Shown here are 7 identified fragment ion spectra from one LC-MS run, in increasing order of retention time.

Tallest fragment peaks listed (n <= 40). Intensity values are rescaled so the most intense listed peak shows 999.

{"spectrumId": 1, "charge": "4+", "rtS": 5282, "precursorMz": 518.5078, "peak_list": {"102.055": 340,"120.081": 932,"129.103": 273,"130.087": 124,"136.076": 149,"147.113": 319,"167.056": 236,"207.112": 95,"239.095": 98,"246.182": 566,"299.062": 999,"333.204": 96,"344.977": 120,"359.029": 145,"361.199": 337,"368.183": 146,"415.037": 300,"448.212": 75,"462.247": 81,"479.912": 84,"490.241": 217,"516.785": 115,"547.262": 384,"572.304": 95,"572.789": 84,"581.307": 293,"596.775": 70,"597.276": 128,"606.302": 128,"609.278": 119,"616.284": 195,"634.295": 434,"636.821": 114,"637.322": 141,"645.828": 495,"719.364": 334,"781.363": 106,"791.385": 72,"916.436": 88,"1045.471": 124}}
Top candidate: RGFEGSFEELC(cam)RNKDVK
Probability correct: 99%
Formula: C88H139N27O29S
Intensity explained: 70%
Organism: Homo sapiens
Neutral mass: 2070.002 Da
Peak assignments:
m/z 102.055: immonium E
m/z 120.081: immonium F
m/z 129.103: y1-H2O
m/z 130.087: y1-NH3
m/z 147.113: y1
m/z 246.182: y2
m/z 333.204: a3
m/z 361.199: b3
m/z 462.247: a4
m/z 479.912: y11^3
m/z 490.241: b4
m/z 516.785: y8^2
m/z 547.262: b5
m/z 572.304: y9-H2O^2
m/z 572.789: y9-NH3^2
m/z 581.307: y9^2
m/z 606.302: a6
m/z 609.278: b15^3
m/z 616.284: b6-H2O
m/z 634.295: b6
m/z 636.821: y10-H2O^2
m/z 637.322: y10-H2O^2+i
m/z 645.828: y10^2
m/z 719.364: y11^2
m/z 781.363: b7
m/z 791.385: y13^2

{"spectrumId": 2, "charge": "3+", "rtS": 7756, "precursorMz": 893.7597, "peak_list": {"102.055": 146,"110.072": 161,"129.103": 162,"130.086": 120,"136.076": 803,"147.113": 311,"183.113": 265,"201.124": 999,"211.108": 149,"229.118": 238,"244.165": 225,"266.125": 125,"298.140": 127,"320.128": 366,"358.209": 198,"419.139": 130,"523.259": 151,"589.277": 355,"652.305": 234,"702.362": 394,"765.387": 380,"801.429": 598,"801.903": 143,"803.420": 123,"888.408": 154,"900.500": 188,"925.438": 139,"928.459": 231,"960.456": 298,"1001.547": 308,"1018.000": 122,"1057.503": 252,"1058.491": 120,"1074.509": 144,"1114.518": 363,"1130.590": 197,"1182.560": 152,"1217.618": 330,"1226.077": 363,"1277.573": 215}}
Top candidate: HQTGVELYEGYGQSETVVIC(cam)ANPK
Probability correct: 99%
Formula: C116H179N31O40S
Intensity explained: 77%
Organism: Homo sapiens
Neutral mass: 2678.257 Da
Peak assignments:
m/z 102.055: immonium E
m/z 110.072: immonium H
m/z 129.103: y1-H2O
m/z 130.086: y1-NH3
m/z 136.076: immonium Y
m/z 147.113: y1
m/z 183.113: int. TV-H2O
m/z 201.124: int. TV
m/z 211.108: int. VE-H2O
m/z 229.118: int. VE
m/z 244.165: y2
m/z 266.125: b2
m/z 358.209: y3
m/z 523.259: b5
m/z 589.277: y5
m/z 652.305: b6
m/z 702.362: y6
m/z 765.387: b7
m/z 801.429: y7
m/z 900.500: y8
m/z 928.459: b8
m/z 1001.547: y9
m/z 1057.503: b9
m/z 1114.518: b10
m/z 1130.590: y10
m/z 1217.618: y11
m/z 1277.573: b11

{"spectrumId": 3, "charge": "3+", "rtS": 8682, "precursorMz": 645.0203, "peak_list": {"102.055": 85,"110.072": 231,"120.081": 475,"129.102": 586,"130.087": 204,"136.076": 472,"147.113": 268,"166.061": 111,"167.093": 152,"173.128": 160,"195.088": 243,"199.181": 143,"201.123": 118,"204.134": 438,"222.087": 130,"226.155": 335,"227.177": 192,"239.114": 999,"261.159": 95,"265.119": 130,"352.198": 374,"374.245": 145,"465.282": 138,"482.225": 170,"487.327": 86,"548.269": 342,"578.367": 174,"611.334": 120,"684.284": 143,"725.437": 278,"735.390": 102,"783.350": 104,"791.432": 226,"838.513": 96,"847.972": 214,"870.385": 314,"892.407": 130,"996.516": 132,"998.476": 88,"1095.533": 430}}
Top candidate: THILLFLPKSVSDYDGK
Probability correct: 99%
Formula: C90H141N21O26
Intensity explained: 84%
Organism: Homo sapiens
Neutral mass: 1932.039 Da
Peak assignments:
m/z 110.072: immonium H
m/z 120.081: immonium F
m/z 129.102: y1-H2O
m/z 130.087: y1-NH3
m/z 136.076: immonium Y
m/z 147.113: y1
m/z 199.181: int. IL-CO
m/z 204.134: y2
m/z 226.155: int. PK
m/z 227.177: int. IL
m/z 239.114: b2
m/z 261.159: int. LF
m/z 352.198: b3
m/z 374.245: int. LLF
m/z 465.282: b4
m/z 482.225: y4
m/z 487.327: int. ILLF
m/z 548.269: y10^2
m/z 578.367: b5
m/z 611.334: y16^3
m/z 684.284: y6
m/z 725.437: b6
m/z 783.350: y7
m/z 791.432: y14^2
m/z 838.513: b7
m/z 847.972: y15^2
m/z 870.385: y8
m/z 998.476: y9
m/z 1095.533: y10

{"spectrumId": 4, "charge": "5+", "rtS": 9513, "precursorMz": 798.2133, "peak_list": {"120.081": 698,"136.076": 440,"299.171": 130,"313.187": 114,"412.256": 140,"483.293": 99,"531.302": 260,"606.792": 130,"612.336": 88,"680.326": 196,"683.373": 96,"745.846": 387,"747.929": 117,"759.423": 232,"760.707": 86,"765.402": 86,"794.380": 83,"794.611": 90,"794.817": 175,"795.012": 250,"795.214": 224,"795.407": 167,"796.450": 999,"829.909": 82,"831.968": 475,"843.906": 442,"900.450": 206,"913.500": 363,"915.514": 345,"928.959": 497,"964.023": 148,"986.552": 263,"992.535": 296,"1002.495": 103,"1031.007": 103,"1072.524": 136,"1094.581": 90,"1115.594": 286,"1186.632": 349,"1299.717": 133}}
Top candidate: YQRVELNDGHFMPVLGFGTYAPPEVPRNRAVEVTK
Probability correct: 90%
Formula: C180H276N50O51S
Intensity explained: 72%
Organism: Homo sapiens
Neutral mass: 3986.030 Da
Peak assignments:
m/z 120.081: immonium F
m/z 136.076: immonium Y
m/z 531.302: y14^3
m/z 606.792: b10^2
m/z 680.326: b11^2
m/z 745.846: b12^2
m/z 747.929: y13^2
m/z 794.380: b13^2
m/z 794.611: parent-H2O^5
m/z 794.817: parent-H2O^5+i
m/z 795.012: parent-H2O^5+2i
m/z 795.214: parent-H2O^5+3i
m/z 796.450: y14^2
m/z 831.968: y15^2
m/z 843.906: b14^2
m/z 900.450: b15^2
m/z 913.500: y16^2
m/z 928.959: b16^2
m/z 964.023: y17^2
m/z 992.535: y18^2
m/z 1002.495: b17^2
m/z 1031.007: b18^2
m/z 1072.524: b19-H2O^2
m/z 1094.581: y20^2

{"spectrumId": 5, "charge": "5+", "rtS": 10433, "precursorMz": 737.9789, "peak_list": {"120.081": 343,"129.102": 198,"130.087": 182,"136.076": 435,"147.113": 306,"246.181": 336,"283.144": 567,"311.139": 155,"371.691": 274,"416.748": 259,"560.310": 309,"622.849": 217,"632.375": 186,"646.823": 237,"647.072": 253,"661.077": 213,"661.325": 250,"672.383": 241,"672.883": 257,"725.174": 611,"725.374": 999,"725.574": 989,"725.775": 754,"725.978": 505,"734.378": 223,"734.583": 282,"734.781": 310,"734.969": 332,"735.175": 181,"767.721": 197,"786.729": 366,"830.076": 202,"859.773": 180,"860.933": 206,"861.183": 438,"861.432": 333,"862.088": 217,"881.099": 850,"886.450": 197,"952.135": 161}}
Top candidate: WQRRDYLLLVM(ox)EGTDDGRLLEYDTVTREVK
Probability correct: 90%
Formula: C161H257N45O52S
Intensity explained: 30%
Organism: Homo sapiens
Neutral mass: 3684.858 Da
Peak assignments:
m/z 129.102: y1-H2O
m/z 130.087: y1-NH3
m/z 136.076: immonium Y
m/z 147.113: y1
m/z 246.181: y2
m/z 371.691: b5^2
m/z 416.748: y7^2
m/z 560.310: y14^3
m/z 622.849: b9^2
m/z 632.375: y5
m/z 672.383: b10^2
m/z 672.883: b10^2+i
m/z 734.378: parent-H2O^5
m/z 734.583: parent-H2O^5+i
m/z 734.781: parent-H2O^5+2i
m/z 952.135: b23^3

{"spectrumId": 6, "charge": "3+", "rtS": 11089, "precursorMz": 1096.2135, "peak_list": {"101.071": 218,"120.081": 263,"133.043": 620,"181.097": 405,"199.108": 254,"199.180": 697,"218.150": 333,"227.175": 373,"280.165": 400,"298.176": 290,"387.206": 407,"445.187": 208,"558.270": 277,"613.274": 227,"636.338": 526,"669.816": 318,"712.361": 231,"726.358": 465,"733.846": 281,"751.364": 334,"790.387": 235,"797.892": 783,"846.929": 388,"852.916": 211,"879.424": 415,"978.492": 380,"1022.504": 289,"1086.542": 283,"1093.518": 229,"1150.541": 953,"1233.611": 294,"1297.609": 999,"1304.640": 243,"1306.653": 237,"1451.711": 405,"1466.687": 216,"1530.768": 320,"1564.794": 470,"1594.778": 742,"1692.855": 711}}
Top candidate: LLC(cam)GGGIAADRGYFIQPTVFGDVQDGM(ox)TIAK
Probability correct: 99%
Formula: C145H228N38O45S2
Intensity explained: 84%
Organism: Homo sapiens
Neutral mass: 3285.619 Da
Peak assignments:
m/z 101.071: immonium Q
m/z 120.081: immonium F
m/z 133.043: immonium C(cam)
m/z 181.097: int. PT-H2O
m/z 199.108: int. PT
m/z 199.180: a2
m/z 218.150: y2
m/z 227.175: b2
m/z 280.165: int. PTV-H2O
m/z 298.176: int. PTV
m/z 387.206: b3
m/z 558.270: b6
m/z 636.338: y6
m/z 726.358: b14^2
m/z 751.364: y7
m/z 797.892: y15^2
m/z 846.929: b16^2
m/z 852.916: y16-H2O^2
m/z 879.424: y8
m/z 978.492: y9
m/z 1086.542: y11-CH4SO
m/z 1093.518: y10
m/z 1150.541: y11
m/z 1233.611: y12-CH4SO
m/z 1297.609: y12
m/z 1304.640: b13
m/z 1451.711: b14
m/z 1564.794: b15
m/z 1594.778: y15
m/z 1692.855: b16

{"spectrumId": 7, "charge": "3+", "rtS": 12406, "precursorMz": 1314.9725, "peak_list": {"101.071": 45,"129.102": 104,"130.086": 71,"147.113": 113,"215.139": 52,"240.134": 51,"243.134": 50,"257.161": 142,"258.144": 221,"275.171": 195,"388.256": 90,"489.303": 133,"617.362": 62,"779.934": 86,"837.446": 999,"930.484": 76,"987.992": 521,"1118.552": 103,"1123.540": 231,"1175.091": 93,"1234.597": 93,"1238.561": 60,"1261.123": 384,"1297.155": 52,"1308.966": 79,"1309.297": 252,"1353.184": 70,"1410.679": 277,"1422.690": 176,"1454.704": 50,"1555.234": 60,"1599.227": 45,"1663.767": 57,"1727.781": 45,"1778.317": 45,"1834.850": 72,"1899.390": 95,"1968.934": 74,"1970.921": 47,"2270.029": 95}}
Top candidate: LEAEIATYRRLLEDGEDFNLGDALDSSNSMQTIQK
Probability correct: 90%
Formula: C167H268N46O62S
Intensity explained: 89%
Organism: Homo sapiens
Neutral mass: 3941.896 Da
Peak assignments:
m/z 101.071: immonium Q
m/z 129.102: y1-H2O
m/z 130.086: y1-NH3
m/z 147.113: y1
m/z 215.139: a2
m/z 243.134: b2
m/z 257.161: y2-H2O
m/z 258.144: y2-NH3
m/z 275.171: y2
m/z 388.256: y3
m/z 489.303: y4
m/z 617.362: y5
m/z 779.934: b13^2
m/z 837.446: b14^2
m/z 930.484: b16^2
m/z 987.992: b17^2
m/z 1118.552: b19^2
m/z 1123.540: y10
m/z 1175.091: b20^2
m/z 1238.561: y11
m/z 1261.123: b22^2
m/z 1308.966: parent-H2O^3
m/z 1309.297: parent-NH3^3
m/z 1353.184: b24^2
m/z 1410.679: b25^2
m/z 1422.690: y13
m/z 1663.767: b30^2
m/z 1778.317: b32^2
m/z 1968.934: y18
m/z 2270.029: y21

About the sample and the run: The sample was sourced from Homo sapiens. The enzyme used for digestion was trypsin. Fragment ions were generated by HCD.